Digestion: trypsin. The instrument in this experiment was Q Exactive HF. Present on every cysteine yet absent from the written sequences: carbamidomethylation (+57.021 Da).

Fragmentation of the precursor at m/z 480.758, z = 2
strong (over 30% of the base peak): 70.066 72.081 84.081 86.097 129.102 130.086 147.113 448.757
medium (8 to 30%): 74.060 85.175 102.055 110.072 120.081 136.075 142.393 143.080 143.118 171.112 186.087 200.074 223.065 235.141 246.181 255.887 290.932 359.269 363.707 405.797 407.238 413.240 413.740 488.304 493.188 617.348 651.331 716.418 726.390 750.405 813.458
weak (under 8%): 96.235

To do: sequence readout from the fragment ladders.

The neutral mass is 959.501 Da for the 2+ precursor at m/z 480.758.

y series | from C-terminus | start H2O + H+ (19.018):
y1 147.113: +128.095 = K
y2 246.181: +99.068 = V
y3 359.269: +113.088 = L/I
y4 488.304: +129.035 = E
y5 617.348: +129.044 = E
y6 716.418: +99.070 = V
MH+ - last y ion: 244.09 = a gap (could be M(+15.99) + P, in either order)

Together the steps give {244.09}VEELVK, with each open stretch written as its mass. Each L may be isoleucine.

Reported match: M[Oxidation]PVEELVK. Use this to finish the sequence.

244.09: M[Oxidation]P, 244.088 by calculation
Whole peptide: calculated 959.500 Da, measured 959.501.

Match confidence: 99%
Fragment matches: 448.757 prec-CH4SO++, 147.113 y1, 86.097 imm L/I, 129.102 y1-H2O, 130.086 y1-NH3, 84.081 imm K-NH3, 72.081 imm V, 70.066 imm P, 407.238 y7++, 716.418 y6, 617.348 y5, 246.181 y2, 651.331 b6-CH4SO, 750.405 b7-CH4SO, 359.269 y3, 102.055 imm E, 488.304 y4